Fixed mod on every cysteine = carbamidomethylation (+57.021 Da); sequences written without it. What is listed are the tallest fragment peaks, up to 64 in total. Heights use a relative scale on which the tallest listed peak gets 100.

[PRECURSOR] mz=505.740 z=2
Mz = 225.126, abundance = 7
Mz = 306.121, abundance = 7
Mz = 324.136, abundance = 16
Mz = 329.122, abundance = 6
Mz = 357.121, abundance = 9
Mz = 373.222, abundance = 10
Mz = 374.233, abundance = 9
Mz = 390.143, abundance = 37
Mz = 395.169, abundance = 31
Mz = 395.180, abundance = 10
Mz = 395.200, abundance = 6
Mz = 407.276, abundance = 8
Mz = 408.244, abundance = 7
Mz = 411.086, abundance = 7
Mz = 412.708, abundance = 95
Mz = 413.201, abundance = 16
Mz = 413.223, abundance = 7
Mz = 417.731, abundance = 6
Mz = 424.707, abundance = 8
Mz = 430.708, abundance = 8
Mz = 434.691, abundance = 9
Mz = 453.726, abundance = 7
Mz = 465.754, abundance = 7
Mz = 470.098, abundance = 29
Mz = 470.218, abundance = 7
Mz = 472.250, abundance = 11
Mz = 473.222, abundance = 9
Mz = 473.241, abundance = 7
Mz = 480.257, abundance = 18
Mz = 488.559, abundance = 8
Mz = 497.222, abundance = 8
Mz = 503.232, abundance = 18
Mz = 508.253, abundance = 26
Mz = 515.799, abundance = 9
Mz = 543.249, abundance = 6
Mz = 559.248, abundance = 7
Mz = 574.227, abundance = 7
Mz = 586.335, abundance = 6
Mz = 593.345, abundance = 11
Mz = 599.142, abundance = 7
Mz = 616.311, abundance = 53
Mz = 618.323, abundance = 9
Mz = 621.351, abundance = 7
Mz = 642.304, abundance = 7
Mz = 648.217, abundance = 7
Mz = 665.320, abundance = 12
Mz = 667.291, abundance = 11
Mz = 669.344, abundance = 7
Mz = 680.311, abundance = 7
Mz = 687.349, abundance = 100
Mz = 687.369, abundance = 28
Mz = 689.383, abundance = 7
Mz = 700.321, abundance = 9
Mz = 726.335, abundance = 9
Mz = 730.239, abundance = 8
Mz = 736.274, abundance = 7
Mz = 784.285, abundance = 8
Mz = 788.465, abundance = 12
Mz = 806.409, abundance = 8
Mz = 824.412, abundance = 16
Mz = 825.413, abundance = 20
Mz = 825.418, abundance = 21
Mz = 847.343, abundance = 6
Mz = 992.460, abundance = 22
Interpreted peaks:
ion	m/z
y2 +Y(+79.97)K	390.143
y3 +I	503.232
y4 +L	616.311
y5 +A	687.349
y6 +H	824.412
y6^2+	412.708
b3 +DAH	324.136
b4 +A	395.169
b5 +L	508.253
b3-18	306.121
a5	480.257
precursor-17^2+	497.222
int IY(+79.97)	357.121
Best hit: DAHALIY(+79.97)K [almost certain]
Elemental formula: C43H68N11O15P
Bond coverage: 5 of 7
From protein: Large ribosomal subunit protein mL39 (MRPL39, Q9NYK5)
Residues: 205-212
Organism: Homo sapiens
Observed mass: 1009.465 Da

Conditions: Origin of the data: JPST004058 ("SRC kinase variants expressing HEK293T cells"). Source organism: Homo sapiens. Experimental condition: strain: HEK293T; material: cell lysate; extract: TiO2 phosphopeptide enrichment. Peptides were generated by digestion with trypsin.